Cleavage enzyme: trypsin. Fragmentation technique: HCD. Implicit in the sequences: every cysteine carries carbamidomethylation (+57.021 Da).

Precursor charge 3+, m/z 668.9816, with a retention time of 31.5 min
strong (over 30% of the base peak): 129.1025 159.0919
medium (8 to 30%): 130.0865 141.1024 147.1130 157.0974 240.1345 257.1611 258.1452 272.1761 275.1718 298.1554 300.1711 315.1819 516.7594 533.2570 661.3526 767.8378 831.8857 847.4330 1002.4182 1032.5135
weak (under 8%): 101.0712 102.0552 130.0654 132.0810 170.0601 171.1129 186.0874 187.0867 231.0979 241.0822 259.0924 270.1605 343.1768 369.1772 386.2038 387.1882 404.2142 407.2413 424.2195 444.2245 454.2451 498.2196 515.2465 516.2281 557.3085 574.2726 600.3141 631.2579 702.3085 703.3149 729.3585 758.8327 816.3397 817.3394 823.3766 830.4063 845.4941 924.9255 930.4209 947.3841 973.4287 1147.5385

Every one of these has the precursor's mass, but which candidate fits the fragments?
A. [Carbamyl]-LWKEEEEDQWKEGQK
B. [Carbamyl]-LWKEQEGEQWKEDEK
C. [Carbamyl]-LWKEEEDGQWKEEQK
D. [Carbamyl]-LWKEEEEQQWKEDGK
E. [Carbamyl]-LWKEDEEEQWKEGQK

Answer: C
Matched b and y fragment ions: 12 for A, 8 for B, 20 for C, 11 for D and 12 for E.

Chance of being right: 99%
Fragment matches: 101.0712 immonium Q, 102.0552 immonium E, 129.1025 a1+, 130.0865 y1-NH3+, 147.1130 y1+, 157.0974 b1+, 159.0919 immonium W, 186.0874 internal GQ, 231.0979 internal EE-CO, 241.0822 internal EE-H2O, 257.1611 y2-H2O+, 258.1452 y2-NH3+, 259.0924 internal EE, 275.1718 y2+, 315.1819 a2+, 343.1768 b2+, 386.2038 y3-H2O+, 387.1882 y3-NH3+, 404.2142 y3+, 424.2195 y6++, 444.2245 internal WKE, 454.2451 b3-NH3+, 515.2465 y4-H2O+, 516.2281 y4-NH3+, 516.7594 y8++, 533.2570 y4+, 574.2726 y9++, 600.3141 b4+, 661.3526 y5+, 703.3149 y11++, 729.3585 b5+, 758.8327 y12-H2O++, 767.8378 y12++, 823.3766 y13-NH3++, 830.4063 y6-NH3+, 831.8857 y13++, 847.4330 y6+, 924.9255 y14++, 973.4287 b7+, 1032.5135 y8+, 1147.5385 y9+